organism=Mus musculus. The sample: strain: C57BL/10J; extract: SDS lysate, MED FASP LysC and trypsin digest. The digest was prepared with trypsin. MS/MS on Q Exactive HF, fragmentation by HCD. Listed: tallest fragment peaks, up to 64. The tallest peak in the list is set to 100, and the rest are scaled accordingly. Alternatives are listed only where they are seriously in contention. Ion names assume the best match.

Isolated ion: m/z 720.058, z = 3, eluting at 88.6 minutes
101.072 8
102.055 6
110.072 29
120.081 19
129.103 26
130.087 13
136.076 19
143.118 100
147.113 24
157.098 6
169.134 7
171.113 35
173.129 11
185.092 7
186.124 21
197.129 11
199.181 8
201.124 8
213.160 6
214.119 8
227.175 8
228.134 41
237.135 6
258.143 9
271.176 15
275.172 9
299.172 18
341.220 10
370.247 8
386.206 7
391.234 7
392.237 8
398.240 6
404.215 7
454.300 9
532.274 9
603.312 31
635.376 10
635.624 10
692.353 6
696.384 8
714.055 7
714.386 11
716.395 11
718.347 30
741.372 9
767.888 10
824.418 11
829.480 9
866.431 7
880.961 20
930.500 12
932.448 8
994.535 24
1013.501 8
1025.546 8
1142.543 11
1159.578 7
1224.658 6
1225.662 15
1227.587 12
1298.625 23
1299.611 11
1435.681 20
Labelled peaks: 101.072: imm Q, 102.055: imm E, 110.072: imm H, 129.103: y(1)-H2O, 130.087: y(1)-NH3, 143.118: a(2), 147.113: y(1), 171.113: b(2), 199.181: int(IL-CO), 213.160: int(VI), 227.175: int(IL), 228.134: b(3), 237.135: int(VH), 258.143: y(2)-NH3, 271.176: a(4), 275.172: y(2), 299.172: b(4), 341.220: int(LGAV), 370.247: a(5), 386.206: y(3)-H2O, 398.240: b(5), 404.215: y(3), 532.274: y(4), 603.312: y(5), 714.055: precursor-H2O+++, 714.386: precursor-NH3+++, 716.395: y(6), 718.347: y(13)++, 824.418: y(15)++, 829.480: y(7), 880.961: y(16)++, 930.500: y(17)++, 994.535: y(19)++, 1227.587: y(11), 1298.625: y(12), 1435.681: y(13)
Ranking:
  GLGAVILVHAEN[Ammonia-loss]GDLIAQEQK [70%]
  other [30%]
Observed mass: 2157.152 Da